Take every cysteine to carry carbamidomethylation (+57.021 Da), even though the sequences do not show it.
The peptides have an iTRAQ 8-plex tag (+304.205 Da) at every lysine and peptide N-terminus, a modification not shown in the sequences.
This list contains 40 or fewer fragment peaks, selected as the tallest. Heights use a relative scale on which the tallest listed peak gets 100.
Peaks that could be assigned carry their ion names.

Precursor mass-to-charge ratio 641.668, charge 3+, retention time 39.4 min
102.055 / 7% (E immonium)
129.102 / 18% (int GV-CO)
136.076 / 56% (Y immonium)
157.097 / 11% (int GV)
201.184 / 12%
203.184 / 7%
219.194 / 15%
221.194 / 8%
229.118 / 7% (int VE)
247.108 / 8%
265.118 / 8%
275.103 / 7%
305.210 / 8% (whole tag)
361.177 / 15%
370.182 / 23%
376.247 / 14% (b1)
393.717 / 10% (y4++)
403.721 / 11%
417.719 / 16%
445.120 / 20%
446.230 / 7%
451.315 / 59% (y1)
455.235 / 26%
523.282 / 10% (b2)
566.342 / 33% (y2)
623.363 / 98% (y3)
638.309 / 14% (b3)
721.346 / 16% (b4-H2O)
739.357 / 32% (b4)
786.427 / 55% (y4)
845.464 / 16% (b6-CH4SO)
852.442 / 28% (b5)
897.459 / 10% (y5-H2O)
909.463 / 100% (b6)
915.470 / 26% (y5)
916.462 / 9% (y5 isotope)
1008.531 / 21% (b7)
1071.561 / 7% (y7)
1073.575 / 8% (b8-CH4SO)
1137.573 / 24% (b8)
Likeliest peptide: AM[Oxidation]DTLGVEYGDK 99%
Elemental formula: C69[13C]14H135N19[15N]2O28S
Monoisotopic mass: 1921.9917 Da
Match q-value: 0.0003
Neutral mass: 1921.982 Da
Stretches of unproven order: none

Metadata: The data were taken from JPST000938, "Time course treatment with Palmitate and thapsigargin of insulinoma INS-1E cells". Sample: Rattus rattus. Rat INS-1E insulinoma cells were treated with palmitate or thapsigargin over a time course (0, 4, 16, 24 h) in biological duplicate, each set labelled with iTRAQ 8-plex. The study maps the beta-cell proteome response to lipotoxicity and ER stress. Sample details: material: INS-1E insulinoma cells; strain: INS-1E. Digest: trypsin. Instrument: LTQ Orbitrap Velos, HCD.